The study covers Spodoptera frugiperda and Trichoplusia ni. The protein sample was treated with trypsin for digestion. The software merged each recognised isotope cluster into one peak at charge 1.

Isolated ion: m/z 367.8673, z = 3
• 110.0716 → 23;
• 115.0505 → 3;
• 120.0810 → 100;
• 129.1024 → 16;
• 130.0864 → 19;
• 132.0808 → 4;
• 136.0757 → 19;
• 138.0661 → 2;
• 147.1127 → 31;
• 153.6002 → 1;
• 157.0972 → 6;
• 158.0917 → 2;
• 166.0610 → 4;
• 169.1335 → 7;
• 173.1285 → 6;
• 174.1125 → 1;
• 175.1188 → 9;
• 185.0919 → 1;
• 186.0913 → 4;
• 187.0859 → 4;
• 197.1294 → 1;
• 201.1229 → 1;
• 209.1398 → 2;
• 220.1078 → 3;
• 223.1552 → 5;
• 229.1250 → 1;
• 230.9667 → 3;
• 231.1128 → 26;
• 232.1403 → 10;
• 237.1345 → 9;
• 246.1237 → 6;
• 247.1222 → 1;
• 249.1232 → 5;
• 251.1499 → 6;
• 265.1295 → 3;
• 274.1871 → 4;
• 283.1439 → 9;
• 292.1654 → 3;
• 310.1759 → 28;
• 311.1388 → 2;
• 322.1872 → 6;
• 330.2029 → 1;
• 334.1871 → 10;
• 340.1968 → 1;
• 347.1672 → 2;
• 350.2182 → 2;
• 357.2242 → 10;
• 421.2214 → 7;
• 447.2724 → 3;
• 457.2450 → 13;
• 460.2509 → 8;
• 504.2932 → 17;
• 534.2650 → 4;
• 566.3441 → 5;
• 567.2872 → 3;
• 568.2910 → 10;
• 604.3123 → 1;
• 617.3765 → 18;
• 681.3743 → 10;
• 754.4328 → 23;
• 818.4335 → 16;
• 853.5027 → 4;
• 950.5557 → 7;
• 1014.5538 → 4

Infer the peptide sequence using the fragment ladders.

The precursor ion at m/z 367.8673 carries charge 3+, so its neutral mass is 1100.580 Da.

The y series is read from the C-terminus and starts from water plus a proton (19.018):
y1 175.1188: +156.1010 = R
y2 274.1871: +99.0683 = V
y4 568.2910: +294.1039 = a gap that may be F + M(+15.99), or M + Y (this step gives no order)
y6 818.4335: +250.1425 = a gap that may be H + L/I (this step gives no order)
y8 1014.5538: +196.1203 = a gap that may be P + V (this step gives no order)
Intact peptide (MH+) less the final y ion: 87.03 = S

b series read N-terminus first; origin at a proton (1.007):
b2 185.0919: +184.0846 = a gap that may be P + S (this step gives no order)
b4 421.2214: +236.1295 = a gap that may be H + V (this step gives no order)
b6 681.3743: +260.1529 = a gap that may be F + L/I (this step gives no order)
Whole peptide (MH+, less water) minus the last b ion: 402.20 = a gap (residues unknown)

From b 185.0919, y 1014.5538 and the neutral mass: 97.05 = P
From b 185.0919, y 818.4335 and the neutral mass: 99.07 = V
From b 421.2214, y 818.4335 and the neutral mass: 137.06 = H
From b 421.2214, y 568.2910 and the neutral mass: 113.08 = L/I
From b 681.3743, y 568.2910 and the neutral mass: 147.07 = F
From b 681.3743, y 274.1871 and the neutral mass: 147.03 = M(+15.99)

Calculated mass 1100.580 Da; matched peptide SPVHLFM[Oxidation]VR. Telling L from I takes more than these masses.

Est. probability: 99%
Fragment assignments:
110.0716,imm H
120.0810,imm F
157.0972,a(2)
158.0917,y(1)-NH3
175.1188,y(1)
185.0919,b(2)
274.1871,y(2)
334.1871,internal PVH
350.2182,internal VHL
357.2242,y(3)-CH4SO
421.2214,b(4)
447.2724,internal PVHL
504.2932,y(4)-CH4SO
568.2910,y(4)
617.3765,y(5)-CH4SO
681.3743,b(6)
754.4328,y(6)-CH4SO
818.4335,y(6)
853.5027,y(7)-CH4SO
950.5557,y(8)-CH4SO
1014.5538,y(8)